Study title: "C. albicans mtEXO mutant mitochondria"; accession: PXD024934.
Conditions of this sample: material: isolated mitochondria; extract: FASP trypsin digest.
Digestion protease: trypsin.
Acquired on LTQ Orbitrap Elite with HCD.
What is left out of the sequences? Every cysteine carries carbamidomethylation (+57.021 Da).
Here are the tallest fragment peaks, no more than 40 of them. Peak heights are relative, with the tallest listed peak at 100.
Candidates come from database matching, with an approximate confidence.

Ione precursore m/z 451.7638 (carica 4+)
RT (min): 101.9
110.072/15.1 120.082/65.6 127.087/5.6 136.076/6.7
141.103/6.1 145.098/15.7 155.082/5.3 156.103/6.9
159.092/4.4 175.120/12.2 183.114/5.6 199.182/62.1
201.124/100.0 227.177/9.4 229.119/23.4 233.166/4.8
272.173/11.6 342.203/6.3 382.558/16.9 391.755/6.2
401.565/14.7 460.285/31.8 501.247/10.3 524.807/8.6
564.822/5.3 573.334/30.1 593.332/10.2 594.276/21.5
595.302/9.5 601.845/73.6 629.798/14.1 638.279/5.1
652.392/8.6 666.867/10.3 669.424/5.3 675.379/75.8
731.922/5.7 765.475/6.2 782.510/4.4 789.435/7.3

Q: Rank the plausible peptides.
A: LIDIFGPEHIQLRPR (prob. 99%)

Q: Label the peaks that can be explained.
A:
Imm-H	110.072
Imm-F	120.082
int. GP-CO	127.087
int. GP	155.082
y1	175.120
a2	199.182
int. ID-CO	201.124
b2	227.177
int. ID	229.119
y2	272.173
b3	342.203
y9^3	382.558
y6^2	391.755
y10^3	401.565
y7^2	460.285
y8^2	524.807
y9-NH3^2	564.822
y9^2	573.334
y10-NH3^2	593.332
y10^2	601.845
y5-NH3	652.392
y11-NH3^2	666.867
y5	669.424
y11^2	675.379
y12^2	731.922
y6-NH3	765.475
y6	782.510
y13^2	789.435

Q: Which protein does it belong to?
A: Dolichol-phosphate mannosyltransferase subunit 1 (DPM1, A0A1D8PEA2), residues 57 to 71.

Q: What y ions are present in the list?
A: y1, y2, y5, y6, y7, y8, y9, y10, y11, y12 and y13.

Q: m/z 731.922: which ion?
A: That peak, m/z 731.922, is y12^2: the last 12 residues (IFGPEHIQLRPR), charge 2+.